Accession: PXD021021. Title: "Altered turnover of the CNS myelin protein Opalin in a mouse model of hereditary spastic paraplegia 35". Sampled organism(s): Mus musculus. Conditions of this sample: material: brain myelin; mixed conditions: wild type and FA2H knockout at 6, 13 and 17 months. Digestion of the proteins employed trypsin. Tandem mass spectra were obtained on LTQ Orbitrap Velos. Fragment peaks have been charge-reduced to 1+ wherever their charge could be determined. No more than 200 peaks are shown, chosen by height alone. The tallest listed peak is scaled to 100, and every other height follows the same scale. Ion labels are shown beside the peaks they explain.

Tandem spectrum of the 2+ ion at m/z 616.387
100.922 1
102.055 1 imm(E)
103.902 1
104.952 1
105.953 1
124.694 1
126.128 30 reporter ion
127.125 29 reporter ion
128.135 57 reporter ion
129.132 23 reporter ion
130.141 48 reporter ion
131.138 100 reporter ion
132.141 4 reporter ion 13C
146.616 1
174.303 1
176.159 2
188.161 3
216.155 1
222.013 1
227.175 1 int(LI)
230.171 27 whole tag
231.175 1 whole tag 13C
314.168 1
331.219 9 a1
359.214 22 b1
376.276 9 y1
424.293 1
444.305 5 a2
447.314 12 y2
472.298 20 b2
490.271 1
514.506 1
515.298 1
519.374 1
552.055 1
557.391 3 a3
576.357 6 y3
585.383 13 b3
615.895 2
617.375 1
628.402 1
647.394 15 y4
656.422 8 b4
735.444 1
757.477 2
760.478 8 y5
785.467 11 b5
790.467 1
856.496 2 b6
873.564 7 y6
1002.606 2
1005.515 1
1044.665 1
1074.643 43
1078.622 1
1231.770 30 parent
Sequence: [+229.1629]-ELIAEAK[+229.1629]
P(correct): 0.60
Lower-ranked matches: [+229.1629]-ELLAEAK[+229.1629] [0.35]
Precursor neutral mass: 1230.759 Da